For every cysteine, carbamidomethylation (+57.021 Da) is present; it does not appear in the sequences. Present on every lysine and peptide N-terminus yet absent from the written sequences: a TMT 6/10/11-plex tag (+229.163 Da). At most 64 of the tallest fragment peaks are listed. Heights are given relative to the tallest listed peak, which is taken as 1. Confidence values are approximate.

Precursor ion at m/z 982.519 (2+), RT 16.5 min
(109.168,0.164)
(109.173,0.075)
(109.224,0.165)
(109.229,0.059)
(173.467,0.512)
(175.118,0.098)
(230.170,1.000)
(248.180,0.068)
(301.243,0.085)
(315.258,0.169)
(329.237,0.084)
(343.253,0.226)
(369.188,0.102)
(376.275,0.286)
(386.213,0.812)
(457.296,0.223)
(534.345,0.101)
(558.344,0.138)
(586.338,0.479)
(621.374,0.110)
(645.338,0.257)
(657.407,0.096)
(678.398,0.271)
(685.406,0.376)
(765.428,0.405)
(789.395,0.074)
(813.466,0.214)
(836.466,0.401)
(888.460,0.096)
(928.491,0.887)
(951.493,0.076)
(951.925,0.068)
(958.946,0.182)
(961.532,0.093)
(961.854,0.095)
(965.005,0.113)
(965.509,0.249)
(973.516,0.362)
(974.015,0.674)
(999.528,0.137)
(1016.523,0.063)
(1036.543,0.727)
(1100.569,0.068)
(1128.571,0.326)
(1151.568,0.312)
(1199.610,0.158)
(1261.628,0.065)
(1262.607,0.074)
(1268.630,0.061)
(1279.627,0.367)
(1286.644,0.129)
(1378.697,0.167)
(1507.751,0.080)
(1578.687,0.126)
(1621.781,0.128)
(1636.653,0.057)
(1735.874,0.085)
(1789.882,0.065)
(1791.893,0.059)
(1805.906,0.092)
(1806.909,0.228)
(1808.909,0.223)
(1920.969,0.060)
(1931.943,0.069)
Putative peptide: LNEVQDAEASGSGTK (very high, 99%)
PTMs: only the fixed ones | Theoretical neutral mass: 1963.0264 Da | Intensity explained: 68% | Bond coverage: 13 of 14 | Protein's organism: Chaetomium thermophilum | Measured neutral mass: 1963.023 Da | Order taken from the database: G13-T14
Peak assignments:
  230.17 cleaved tag
  928.49 b6
  1036.54 y9
  974.02 parent-18(2+) 13C
  586.34 b3
  765.43 y6
  836.47 y7
  685.41 b4
  1279.63 y11
  973.52 parent-18(2+)
  1128.57 b8
  1151.57 y10
  376.28 y1
  678.40 y5
  965.51 y8
  343.25 b1
  457.30 b2
  813.47 b5
  315.26 a1
  1378.70 y12
  1199.61 b9
  558.34 a3
  999.53 b7
  1286.64 b10
  1621.78 y14
  621.37 y4
  534.35 y3
  657.41 a4
  1507.75 y13
  1262.61 y11-17
  1100.57 a8
  1261.63 y11-18
  1268.63 b10-18

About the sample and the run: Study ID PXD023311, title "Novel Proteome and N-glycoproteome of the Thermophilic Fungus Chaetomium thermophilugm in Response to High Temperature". The sample was prepared from Thermochaetoides thermophila. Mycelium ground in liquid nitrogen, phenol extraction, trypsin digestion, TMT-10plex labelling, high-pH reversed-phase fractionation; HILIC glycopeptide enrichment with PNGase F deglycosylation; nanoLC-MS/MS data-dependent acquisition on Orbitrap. Digested with trypsin. Instrument and fragmentation method: Q Exactive Plus, HCD.